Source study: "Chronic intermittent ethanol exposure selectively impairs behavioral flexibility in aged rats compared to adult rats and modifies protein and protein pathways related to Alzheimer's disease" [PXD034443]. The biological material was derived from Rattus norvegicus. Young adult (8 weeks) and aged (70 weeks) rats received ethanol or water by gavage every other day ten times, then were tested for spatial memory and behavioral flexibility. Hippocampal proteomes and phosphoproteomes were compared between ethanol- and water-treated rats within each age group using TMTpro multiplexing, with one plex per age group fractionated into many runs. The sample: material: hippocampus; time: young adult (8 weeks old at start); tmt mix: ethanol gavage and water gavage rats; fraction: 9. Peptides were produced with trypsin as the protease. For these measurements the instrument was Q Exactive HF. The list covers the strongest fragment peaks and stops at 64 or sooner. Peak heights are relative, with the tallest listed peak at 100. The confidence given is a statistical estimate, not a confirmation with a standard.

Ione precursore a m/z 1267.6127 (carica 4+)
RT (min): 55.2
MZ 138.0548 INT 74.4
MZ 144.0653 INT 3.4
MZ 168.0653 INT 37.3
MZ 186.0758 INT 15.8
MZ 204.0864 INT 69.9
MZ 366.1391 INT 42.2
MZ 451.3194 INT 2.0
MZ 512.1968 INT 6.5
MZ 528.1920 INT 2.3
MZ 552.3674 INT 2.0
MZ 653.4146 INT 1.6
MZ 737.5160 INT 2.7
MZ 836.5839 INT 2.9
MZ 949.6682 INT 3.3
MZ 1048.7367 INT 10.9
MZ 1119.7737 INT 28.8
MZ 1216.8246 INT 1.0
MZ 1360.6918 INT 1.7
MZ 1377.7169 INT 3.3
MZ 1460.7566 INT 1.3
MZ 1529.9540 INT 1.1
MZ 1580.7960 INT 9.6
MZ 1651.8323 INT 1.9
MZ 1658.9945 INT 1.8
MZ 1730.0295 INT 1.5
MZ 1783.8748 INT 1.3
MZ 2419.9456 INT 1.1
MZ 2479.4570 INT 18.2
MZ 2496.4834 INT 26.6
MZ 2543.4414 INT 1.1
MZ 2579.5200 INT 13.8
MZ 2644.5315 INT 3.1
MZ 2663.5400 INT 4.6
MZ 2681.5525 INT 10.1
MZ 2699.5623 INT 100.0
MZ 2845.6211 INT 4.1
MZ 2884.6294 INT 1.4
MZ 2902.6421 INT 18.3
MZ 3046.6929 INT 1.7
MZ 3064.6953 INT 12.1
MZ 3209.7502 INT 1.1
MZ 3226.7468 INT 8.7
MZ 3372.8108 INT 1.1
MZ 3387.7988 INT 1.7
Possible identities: {"(tmtpro)-K(tmtpro)VLVAPPSEEANTTK(tmtpro) carrying about 2571 Da of N-glycan of unsettled composition": 0.90}
Measured neutral mass: 5066.422 Da
Assigned peaks:
MZ 138.0548 INT 74.4 (oxonium HexNAc fragment)
MZ 144.0653 INT 3.4 (oxonium HexNAc fragment)
MZ 168.0653 INT 37.3 (oxonium HexNAc-2H2O)
MZ 186.0758 INT 15.8 (oxonium HexNAc-H2O)
MZ 204.0864 INT 69.9 (oxonium HexNAc)
MZ 366.1391 INT 42.2 (oxonium HexHexNAc)
MZ 451.3194 INT 2.0 (y1)
MZ 512.1968 INT 6.5 (oxonium HexHexNAcFuc)
MZ 528.1920 INT 2.3 (oxonium Hex2HexNAc)
MZ 552.3674 INT 2.0 (y2)
MZ 653.4146 INT 1.6 (y3)
MZ 737.5160 INT 2.7 (b1)
MZ 836.5839 INT 2.9 (b2)
MZ 949.6682 INT 3.3 (b3)
MZ 1048.7367 INT 10.9 (b4)
MZ 1119.7737 INT 28.8 (b5)
MZ 1216.8246 INT 1.0 (b6)
MZ 1360.6918 INT 1.7 (y10-NH3)
MZ 1377.7169 INT 3.3 (y10)
MZ 1460.7566 INT 1.3 (?)
MZ 1529.9540 INT 1.1 (b9)
MZ 1580.7960 INT 9.6 (?)
MZ 1651.8323 INT 1.9 (?)
MZ 1658.9945 INT 1.8 (b10)
MZ 1730.0295 INT 1.5 (b11)
MZ 1783.8748 INT 1.3 (?)
MZ 2419.9456 INT 1.1 (?)
MZ 2479.4570 INT 18.2 (?)
MZ 2496.4834 INT 26.6 (Y0)
MZ 2543.4414 INT 1.1 (?)
MZ 2579.5200 INT 13.8 (?)
MZ 2644.5315 INT 3.1 (?)
MZ 2663.5400 INT 4.6 (?)
MZ 2681.5525 INT 10.1 (?)
MZ 2699.5623 INT 100.0 (Y1)
MZ 2845.6211 INT 4.1 (Y1+Fuc)
MZ 2884.6294 INT 1.4 (?)
MZ 2902.6421 INT 18.3 (Y2)
MZ 3046.6929 INT 1.7 (?)
MZ 3064.6953 INT 12.1 (Y3)
MZ 3209.7502 INT 1.1 (?)
MZ 3226.7468 INT 8.7 (Y4)
MZ 3372.8108 INT 1.1 (?)
MZ 3387.7988 INT 1.7 (?)